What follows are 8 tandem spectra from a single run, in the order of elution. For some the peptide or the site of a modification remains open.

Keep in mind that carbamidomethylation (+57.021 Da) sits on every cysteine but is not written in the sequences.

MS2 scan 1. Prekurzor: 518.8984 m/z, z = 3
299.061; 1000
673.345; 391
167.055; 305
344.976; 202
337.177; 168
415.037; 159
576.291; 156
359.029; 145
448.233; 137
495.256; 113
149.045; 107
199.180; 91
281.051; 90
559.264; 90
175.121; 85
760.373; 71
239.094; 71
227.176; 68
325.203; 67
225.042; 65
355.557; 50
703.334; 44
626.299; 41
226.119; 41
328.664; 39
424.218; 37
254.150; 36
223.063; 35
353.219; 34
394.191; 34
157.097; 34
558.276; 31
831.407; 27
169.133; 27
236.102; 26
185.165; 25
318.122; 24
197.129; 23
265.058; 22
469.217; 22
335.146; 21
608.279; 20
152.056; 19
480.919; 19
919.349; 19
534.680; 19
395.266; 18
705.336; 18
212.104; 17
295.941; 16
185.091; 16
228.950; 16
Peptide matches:
1. S[Phospho]PSVAAMASPQLCR [0.60]
2. SPS[Phospho]VAAMASPQLCR [0.35]
Assignments for the first candidate:
299.061; 1000 = ?
673.345; 391 = y5+
167.055; 305 = ?
344.976; 202 = ?
337.177; 168 = y5++
415.037; 159 = ?
576.291; 156 = y4+
359.029; 145 = ?
448.233; 137 = y3+
495.256; 113 = b6-H3PO4+
149.045; 107 = ?
199.180; 91 = ?
281.051; 90 = ?
559.264; 90 = y4-NH3+
175.121; 85 = y1+
760.373; 71 = y6+
239.094; 71 = ?
227.176; 68 = ?
325.203; 67 = ?
225.042; 65 = ?
355.557; 50 = ?
703.334; 44 = ?
626.299; 41 = b7-H3PO4+
226.119; 41 = ?
328.664; 39 = y5-NH3++
424.218; 37 = b5-H3PO4+
254.150; 36 = ?
223.063; 35 = ?
353.219; 34 = ?
394.191; 34 = ?
157.097; 34 = ?
558.276; 31 = ?
831.407; 27 = y7+
169.133; 27 = ?
236.102; 26 = ?
185.165; 25 = ?
318.122; 24 = y2-NH3+
197.129; 23 = ?
265.058; 22 = b2+
469.217; 22 = ?
335.146; 21 = y2+
608.279; 20 = ?
152.056; 19 = ?
480.919; 19 = ?
919.349; 19 = ?
534.680; 19 = ?
395.266; 18 = ?
705.336; 18 = ?
212.104; 17 = ?
295.941; 16 = ?
185.091; 16 = ?
228.950; 16 = ?

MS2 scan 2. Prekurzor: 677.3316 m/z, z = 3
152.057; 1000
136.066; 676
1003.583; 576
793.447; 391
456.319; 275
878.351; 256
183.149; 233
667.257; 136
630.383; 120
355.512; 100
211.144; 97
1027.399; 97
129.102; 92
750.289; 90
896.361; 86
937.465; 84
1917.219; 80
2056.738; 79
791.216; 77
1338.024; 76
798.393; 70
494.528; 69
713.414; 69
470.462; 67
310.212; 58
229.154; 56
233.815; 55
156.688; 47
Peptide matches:
1. RSS[Phospho]QGATQMPLYSSPIVK [0.45]
2. RS[Phospho]SQGATQMPLYSSPIVK [0.45]
Assignments for the first candidate:
152.057; 1000 = ?
136.066; 676 = ?
1003.583; 576 = y9+
793.447; 391 = y7+
456.319; 275 = y4+
878.351; 256 = b8-H2O+
183.149; 233 = internal PL-CO
667.257; 136 = b6+
630.383; 120 = y6+
355.512; 100 = ?
211.144; 97 = internal PL
1027.399; 97 = b9+
129.102; 92 = y1-H2O+
750.289; 90 = b7-H2O+
896.361; 86 = b8+
937.465; 84 = ?
1917.219; 80 = ?
2056.738; 79 = ?
791.216; 77 = ?
1338.024; 76 = ?
798.393; 70 = b8-H3PO4+
494.528; 69 = ?
713.414; 69 = ?
470.462; 67 = ?
310.212; 58 = internal PIV
229.154; 56 = y2-NH3+
233.815; 55 = ?
156.688; 47 = ?

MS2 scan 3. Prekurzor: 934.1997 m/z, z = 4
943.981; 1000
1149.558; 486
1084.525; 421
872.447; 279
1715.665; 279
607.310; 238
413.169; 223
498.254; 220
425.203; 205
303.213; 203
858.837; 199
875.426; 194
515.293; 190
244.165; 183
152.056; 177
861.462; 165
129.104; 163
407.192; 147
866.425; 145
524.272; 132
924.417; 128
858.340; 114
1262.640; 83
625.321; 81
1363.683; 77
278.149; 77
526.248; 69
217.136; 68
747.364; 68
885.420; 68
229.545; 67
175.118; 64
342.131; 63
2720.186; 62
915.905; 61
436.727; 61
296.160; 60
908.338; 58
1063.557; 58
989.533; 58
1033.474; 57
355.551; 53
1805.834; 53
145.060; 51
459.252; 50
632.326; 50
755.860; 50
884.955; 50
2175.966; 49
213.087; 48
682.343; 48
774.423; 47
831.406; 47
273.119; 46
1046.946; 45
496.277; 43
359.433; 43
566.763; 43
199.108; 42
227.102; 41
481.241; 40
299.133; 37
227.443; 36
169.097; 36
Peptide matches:
1. LPSNSLGFTATHNTS[Phospho]PAAPPTEVTICQSSEVSKPK [0.30]
2. LPSNS[Phospho]LGFTATHNTSPAAPPTEVTICQSSEVSKPK [0.20]
3. LPS[Phospho]NSLGFTATHNTSPAAPPTEVTICQSSEVSKPK [0.20]
4. LPSNSLGFT[Phospho]ATHNTSPAAPPTEVTICQSSEVSKPK [0.05]
Assignments for the first candidate:
943.981; 1000 = y17++
1149.558; 486 = y10+
1084.525; 421 = ?
872.447; 279 = ?
1715.665; 279 = ?
607.310; 238 = ?
413.169; 223 = ?
498.254; 220 = ?
425.203; 205 = internal PPTE
303.213; 203 = ?
858.837; 199 = ?
875.426; 194 = b18-H3PO4++
515.293; 190 = ?
244.165; 183 = y2+
152.056; 177 = ?
861.462; 165 = y8+
129.104; 163 = ?
407.192; 147 = ?
866.425; 145 = ?
524.272; 132 = internal PPTEV
924.417; 128 = b18++
858.340; 114 = ?
1262.640; 83 = y11+
625.321; 81 = internal PPTEVT
1363.683; 77 = y12+
278.149; 77 = internal PPT-H2O
526.248; 69 = ?
217.136; 68 = ?
747.364; 68 = ?
885.420; 68 = ?
229.545; 67 = ?
175.118; 64 = ?
342.131; 63 = ?
2720.186; 62 = ?
915.905; 61 = b18-NH3++
436.727; 61 = ?
296.160; 60 = internal PPT
908.338; 58 = ?
1063.557; 58 = y20++
989.533; 58 = y9+
1033.474; 57 = ?
355.551; 53 = ?
1805.834; 53 = ?
145.060; 51 = ?
459.252; 50 = ?
632.326; 50 = ?
755.860; 50 = b15-H3PO4++
884.955; 50 = ?
2175.966; 49 = ?
213.087; 48 = ?
682.343; 48 = y12++
774.423; 47 = y7+
831.406; 47 = ?
273.119; 46 = ?
1046.946; 45 = ?
496.277; 43 = ?
359.433; 43 = ?
566.763; 43 = y10-NH3++
199.108; 42 = ?
227.102; 41 = ?
481.241; 40 = b5-H2O+
299.133; 37 = internal PSN
227.443; 36 = ?
169.097; 36 = ?

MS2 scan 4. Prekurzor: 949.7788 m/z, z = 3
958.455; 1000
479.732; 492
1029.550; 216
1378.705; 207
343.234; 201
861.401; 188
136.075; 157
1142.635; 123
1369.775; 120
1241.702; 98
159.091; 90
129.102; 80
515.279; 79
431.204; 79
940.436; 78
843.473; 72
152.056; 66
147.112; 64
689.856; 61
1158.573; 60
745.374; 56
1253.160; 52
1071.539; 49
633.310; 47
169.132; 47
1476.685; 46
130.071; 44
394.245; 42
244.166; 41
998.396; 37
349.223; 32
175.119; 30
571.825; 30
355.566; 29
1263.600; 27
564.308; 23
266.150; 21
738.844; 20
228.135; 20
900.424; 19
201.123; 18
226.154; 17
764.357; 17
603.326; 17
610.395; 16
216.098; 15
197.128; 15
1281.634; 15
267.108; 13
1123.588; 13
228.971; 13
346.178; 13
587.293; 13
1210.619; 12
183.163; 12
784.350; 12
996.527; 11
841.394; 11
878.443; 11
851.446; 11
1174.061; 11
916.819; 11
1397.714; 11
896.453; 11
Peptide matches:
1. LSYPPHSVS[Phospho]PTDINTSLPPMSSFHR [0.50]
2. LSYPPHSVSPT[Phospho]DINTSLPPMSSFHR [0.15]
3. LSYPPHS[Phospho]VSPTDINTSLPPMSSFHR [0.15]
4. LSYPPHSVSPTDINT[Phospho]SLPPMSSFHR [0.05]
Assignments for the first candidate:
958.455; 1000 = y8+
479.732; 492 = y8++
1029.550; 216 = ?
1378.705; 207 = ?
343.234; 201 = ?
861.401; 188 = y7+
136.075; 157 = Imm-Y
1142.635; 123 = ?
1369.775; 120 = ?
1241.702; 98 = ?
159.091; 90 = ?
129.102; 80 = ?
515.279; 79 = ?
431.204; 79 = y7++
940.436; 78 = y8-H2O+
843.473; 72 = ?
152.056; 66 = ?
147.112; 64 = ?
689.856; 61 = ?
1158.573; 60 = y10+
745.374; 56 = ?
1253.160; 52 = ?
1071.539; 49 = y9+
633.310; 47 = y5+
169.132; 47 = ?
1476.685; 46 = ?
130.071; 44 = ?
394.245; 42 = ?
244.166; 41 = ?
998.396; 37 = ?
349.223; 32 = ?
175.119; 30 = y1+
571.825; 30 = ?
355.566; 29 = ?
1263.600; 27 = b12-H3PO4+
564.308; 23 = ?
266.150; 21 = ?
738.844; 20 = ?
228.135; 20 = internal IN
900.424; 19 = ?
201.123; 18 = b2+
226.154; 17 = ?
764.357; 17 = y6+
603.326; 17 = ?
610.395; 16 = ?
216.098; 15 = internal NT
197.128; 15 = ?
1281.634; 15 = ?
267.108; 13 = ?
1123.588; 13 = ?
228.971; 13 = ?
346.178; 13 = b3-H2O+
587.293; 13 = ?
1210.619; 12 = ?
183.163; 12 = ?
784.350; 12 = ?
996.527; 11 = ?
841.394; 11 = ?
878.443; 11 = ?
851.446; 11 = ?
1174.061; 11 = ?
916.819; 11 = ?
1397.714; 11 = ?
896.453; 11 = b17-H3PO4++

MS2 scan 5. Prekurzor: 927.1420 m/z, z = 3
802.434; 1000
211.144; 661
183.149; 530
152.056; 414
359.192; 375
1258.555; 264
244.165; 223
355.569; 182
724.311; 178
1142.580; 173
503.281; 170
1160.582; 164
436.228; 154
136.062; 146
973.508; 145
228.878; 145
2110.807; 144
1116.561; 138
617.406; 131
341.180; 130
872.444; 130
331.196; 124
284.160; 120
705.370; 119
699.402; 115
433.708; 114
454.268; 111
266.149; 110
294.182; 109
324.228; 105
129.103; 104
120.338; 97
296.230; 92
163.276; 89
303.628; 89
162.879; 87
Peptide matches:
1. ISTVAVQSVNAGAPLITSTS[Phospho]PTTATSPK [0.80]
Assignments:
802.434; 1000 = y8+
211.144; 661 = ?
183.149; 530 = ?
152.056; 414 = ?
359.192; 375 = internal STVA
1258.555; 264 = y12+
244.165; 223 = y2+
355.569; 182 = ?
724.311; 178 = ?
1142.580; 173 = ?
503.281; 170 = y5+
1160.582; 164 = y12-H3PO4+
436.228; 154 = y9-H3PO4++
136.062; 146 = ?
973.508; 145 = ?
228.878; 145 = ?
2110.807; 144 = ?
1116.561; 138 = ?
617.406; 131 = ?
341.180; 130 = ?
872.444; 130 = ?
331.196; 124 = y3+
284.160; 120 = b3-H2O+
705.370; 119 = y7+
699.402; 115 = b7+
433.708; 114 = ?
454.268; 111 = b5-H2O+
266.149; 110 = ?
294.182; 109 = ?
324.228; 105 = internal PLI
129.103; 104 = y1-H2O+
120.338; 97 = ?
296.230; 92 = ?
163.276; 89 = ?
303.628; 89 = ?
162.879; 87 = ?

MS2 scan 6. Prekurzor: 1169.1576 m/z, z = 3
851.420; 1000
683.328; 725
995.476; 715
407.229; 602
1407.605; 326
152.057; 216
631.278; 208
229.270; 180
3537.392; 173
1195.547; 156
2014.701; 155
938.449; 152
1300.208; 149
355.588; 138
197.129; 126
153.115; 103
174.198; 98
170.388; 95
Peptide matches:
1. [Gln->pyro-Glu]-QVLT[Phospho]APGSAGQPRSEDEDS[Phospho]LEEAGSPAPGPCPR [0.10]
2. [Gln->pyro-Glu]-QVLT[Phospho]APGSAGQPRS[Phospho]EDEDSLEEAGSPAPGPCPR [0.10]
3. [Gln->pyro-Glu]-QVLT[Phospho]APGS[Phospho]AGQPRSEDEDSLEEAGSPAPGPCPR [0.10]
4. [Gln->pyro-Glu]-QVLTAPGS[Phospho]AGQPRSEDEDS[Phospho]LEEAGSPAPGPCPR [0.10]
Assignments for the first candidate:
851.420; 1000 = y8+
683.328; 725 = y6+
995.476; 715 = y10+
407.229; 602 = b4-H3PO4+
1407.605; 326 = ?
152.057; 216 = ?
631.278; 208 = ?
229.270; 180 = ?
3537.392; 173 = ?
1195.547; 156 = y12+
2014.701; 155 = ?
938.449; 152 = y9+
1300.208; 149 = ?
355.588; 138 = ?
197.129; 126 = ?
153.115; 103 = ?
174.198; 98 = ?
170.388; 95 = ?

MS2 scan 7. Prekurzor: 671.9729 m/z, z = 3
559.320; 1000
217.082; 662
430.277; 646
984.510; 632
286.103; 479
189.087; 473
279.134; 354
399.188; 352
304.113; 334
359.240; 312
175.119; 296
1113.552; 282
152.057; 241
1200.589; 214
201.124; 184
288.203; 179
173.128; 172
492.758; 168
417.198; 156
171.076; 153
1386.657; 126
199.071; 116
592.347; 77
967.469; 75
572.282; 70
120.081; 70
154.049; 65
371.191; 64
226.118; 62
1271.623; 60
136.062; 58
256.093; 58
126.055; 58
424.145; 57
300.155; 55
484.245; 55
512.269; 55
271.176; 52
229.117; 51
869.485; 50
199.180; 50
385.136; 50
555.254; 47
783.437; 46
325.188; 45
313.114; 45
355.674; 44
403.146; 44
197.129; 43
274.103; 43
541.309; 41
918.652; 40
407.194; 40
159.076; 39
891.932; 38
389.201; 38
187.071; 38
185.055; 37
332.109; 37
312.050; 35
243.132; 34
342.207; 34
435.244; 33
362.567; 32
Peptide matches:
1. SESLIDASEDS[Phospho]QLEAAIR [0.99]
Modified residues: phosphorylation on S11 | Monoisotopic mass: 2012.8940 Da | Bond coverage: 9 of 17 | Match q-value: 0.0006 | Stretches of unproven order: S1-E2, I5-D10, S11-L13
Assignments:
559.320; 1000 = y5+
217.082; 662 = b2+
430.277; 646 = y4+
984.510; 632 = y9-H3PO4+
286.103; 479 = b3-H2O+
189.087; 473 = a2+
279.134; 354 = ?
399.188; 352 = b4-H2O+
304.113; 334 = b3+
359.240; 312 = y3+
175.119; 296 = y1+
1113.552; 282 = y10-H3PO4+
152.057; 241 = ?
1200.589; 214 = y11-H3PO4+
201.124; 184 = internal SL
288.203; 179 = y2+
173.128; 172 = internal SL-CO
492.758; 168 = y9-H3PO4++
417.198; 156 = b4+
171.076; 153 = ?
1386.657; 126 = y13-H3PO4+
199.071; 116 = b2-H2O+
592.347; 77 = ?
967.469; 75 = y8+
572.282; 70 = ?
120.081; 70 = ?
154.049; 65 = ?
371.191; 64 = internal QLE
226.118; 62 = ?
1271.623; 60 = y12-H3PO4+
136.062; 58 = ?
256.093; 58 = internal DAS-H2O
126.055; 58 = ?
424.145; 57 = ?
300.155; 55 = internal IDA
484.245; 55 = ?
512.269; 55 = b5-H2O+
271.176; 52 = y2-NH3+
229.117; 51 = internal ID
869.485; 50 = y8-H3PO4+
199.180; 50 = ?
385.136; 50 = ?
555.254; 47 = ?
783.437; 46 = y7-NH3+
325.188; 45 = ?
313.114; 45 = ?
355.674; 44 = ?
403.146; 44 = internal DASE
197.129; 43 = ?
274.103; 43 = internal DAS
541.309; 41 = y5-H2O+
918.652; 40 = ?
407.194; 40 = ?
159.076; 39 = internal AS
891.932; 38 = ?
389.201; 38 = a4+
187.071; 38 = internal DA
185.055; 37 = ?
332.109; 37 = internal SED
312.050; 35 = ?
243.132; 34 = internal LE
342.207; 34 = ?
435.244; 33 = y8-H3PO4++
362.567; 32 = ?

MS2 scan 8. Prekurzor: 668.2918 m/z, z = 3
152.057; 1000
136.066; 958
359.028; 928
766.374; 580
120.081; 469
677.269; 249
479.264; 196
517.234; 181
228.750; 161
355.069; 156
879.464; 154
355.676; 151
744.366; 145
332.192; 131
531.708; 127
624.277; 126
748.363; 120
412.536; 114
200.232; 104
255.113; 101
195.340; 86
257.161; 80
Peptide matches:
1. YAS[Phospho]NVCFTTLGTEFGQK [0.85]
Modified residues: phosphorylation on S3 | Monoisotopic mass: 2001.8543 Da | Bond coverage: 5 of 16 | Stretches of unproven order: Y1-N4, V5-T9, G11-E13, G15-K17
Assignments:
152.057; 1000 = ?
136.066; 958 = ?
359.028; 928 = ?
766.374; 580 = y7+
120.081; 469 = Imm-F
677.269; 249 = b6-H3PO4+
479.264; 196 = y4+
517.234; 181 = b5-H3PO4+
228.750; 161 = ?
355.069; 156 = ?
879.464; 154 = y8+
355.676; 151 = ?
744.366; 145 = y13++
332.192; 131 = y3+
531.708; 127 = ?
624.277; 126 = ?
748.363; 120 = y7-H2O+
412.536; 114 = ?
200.232; 104 = ?
255.113; 101 = ?
195.340; 86 = ?
257.161; 80 = y2-H2O+

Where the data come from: The sample was sourced from Homo sapiens. The sample: strain: Nalm-6; material: leukaemia cells isolated from co-culture; health: acute lymphoblastic leukaemia; medium: RPMI 1640 with 10% FBS; extract: phosphopeptides (TiO2 enrichment). enzyme=trypsin. The instrument was Q Exactive.